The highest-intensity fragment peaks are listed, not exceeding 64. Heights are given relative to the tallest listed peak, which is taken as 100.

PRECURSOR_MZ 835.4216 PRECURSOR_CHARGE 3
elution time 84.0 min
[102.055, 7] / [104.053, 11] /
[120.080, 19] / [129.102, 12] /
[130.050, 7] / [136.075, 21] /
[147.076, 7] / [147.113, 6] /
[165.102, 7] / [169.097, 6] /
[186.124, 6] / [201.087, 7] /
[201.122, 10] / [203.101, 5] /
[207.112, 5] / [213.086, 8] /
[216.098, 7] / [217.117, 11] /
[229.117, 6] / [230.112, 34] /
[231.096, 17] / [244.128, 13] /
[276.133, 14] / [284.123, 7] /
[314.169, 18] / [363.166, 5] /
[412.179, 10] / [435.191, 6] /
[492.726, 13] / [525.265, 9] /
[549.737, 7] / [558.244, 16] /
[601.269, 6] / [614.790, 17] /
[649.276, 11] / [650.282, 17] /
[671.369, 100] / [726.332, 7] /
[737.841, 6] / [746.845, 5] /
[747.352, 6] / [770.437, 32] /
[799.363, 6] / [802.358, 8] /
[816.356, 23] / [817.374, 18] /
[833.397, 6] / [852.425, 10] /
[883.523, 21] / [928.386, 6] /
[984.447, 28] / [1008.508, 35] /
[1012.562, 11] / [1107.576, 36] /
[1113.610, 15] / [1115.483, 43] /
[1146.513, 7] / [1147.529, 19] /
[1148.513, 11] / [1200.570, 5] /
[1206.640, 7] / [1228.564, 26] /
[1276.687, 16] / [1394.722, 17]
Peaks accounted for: E immonium at 102.06, M immonium at 104.05, y1-H2O at 129.10, Y immonium at 136.08, y1 at 147.11, internal-PA at 169.10, internal-TE-CO at 203.10, internal-TE-H2O at 213.09, internal-NT at 216.10, internal-TE at 231.10, internal-PGE at 284.12, internal-PGEQ at 412.18, b10++ at 492.73, internal-PGEQI at 525.27, b11-NH3++ at 549.74, b11++ at 558.24, b6 at 601.27, b12++ at 614.79, y6 at 671.37, b14-H2O++ at 737.84, b14++ at 746.85, b14++ 13C at 747.35, y7 at 770.44, b15-H2O++ at 802.36, b8 at 816.36, y8 at 883.52, b10 at 984.45, y9 at 1012.56, y10 at 1113.61, b11 at 1115.48, a12 at 1200.57, b12 at 1228.56, y11 at 1276.69
First choice: RGNTGDNTPAMIYTEIVPGEQIK [confident, 99%]
Modified residues: none; Theoretical neutral mass: 2503.2377 Da; Explained intensity: 58%; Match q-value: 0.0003; Protein match: Fumarate hydratase (GXM18_18340, A0ABX6JD79); Protein positions: 117-139; Species: Blautia producta; Neutral mass: 2503.243 Da; Residues whose order the peaks leave open: R1-D6, N7-T8, P9-A10, P18-I22

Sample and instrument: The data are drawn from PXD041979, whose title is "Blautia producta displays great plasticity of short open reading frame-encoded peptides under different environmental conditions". Sample from Blautia producta ATCC 27340 = DSM 2950. The peptides result from digestion with trypsin. Fragmentation | HCD.